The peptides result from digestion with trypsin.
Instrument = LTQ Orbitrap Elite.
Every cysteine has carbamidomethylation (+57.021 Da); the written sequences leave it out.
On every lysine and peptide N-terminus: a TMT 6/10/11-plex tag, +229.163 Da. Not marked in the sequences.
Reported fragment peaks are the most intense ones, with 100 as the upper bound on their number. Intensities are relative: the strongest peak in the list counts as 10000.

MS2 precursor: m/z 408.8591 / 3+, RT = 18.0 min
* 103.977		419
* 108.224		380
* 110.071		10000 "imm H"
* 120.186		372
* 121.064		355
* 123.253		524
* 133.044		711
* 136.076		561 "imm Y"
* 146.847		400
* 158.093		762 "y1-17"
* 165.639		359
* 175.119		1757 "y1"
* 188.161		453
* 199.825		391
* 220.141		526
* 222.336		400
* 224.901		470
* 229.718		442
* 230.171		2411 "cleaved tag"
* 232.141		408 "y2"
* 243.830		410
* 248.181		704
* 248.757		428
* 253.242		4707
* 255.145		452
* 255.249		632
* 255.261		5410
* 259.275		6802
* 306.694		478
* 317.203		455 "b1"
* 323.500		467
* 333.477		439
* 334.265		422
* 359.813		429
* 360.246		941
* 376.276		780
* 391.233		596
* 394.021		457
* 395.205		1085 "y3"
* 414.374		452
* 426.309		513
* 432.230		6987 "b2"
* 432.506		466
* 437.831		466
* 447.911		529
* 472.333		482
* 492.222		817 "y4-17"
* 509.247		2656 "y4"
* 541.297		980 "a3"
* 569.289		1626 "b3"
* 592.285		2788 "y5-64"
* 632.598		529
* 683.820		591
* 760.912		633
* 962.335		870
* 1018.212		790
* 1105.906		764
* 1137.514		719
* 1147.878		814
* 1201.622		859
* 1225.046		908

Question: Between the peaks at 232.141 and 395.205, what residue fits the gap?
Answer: Taking the difference yields 163.064, in agreement with tyrosine (Y), residue mass 163.063.

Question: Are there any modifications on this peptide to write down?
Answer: Modified: yes (oxidation on M4).

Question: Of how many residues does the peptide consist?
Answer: Length: 8 residues.

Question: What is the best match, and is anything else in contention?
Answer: SDHM(+15.99)NYGR
ID confidence: confident, 99%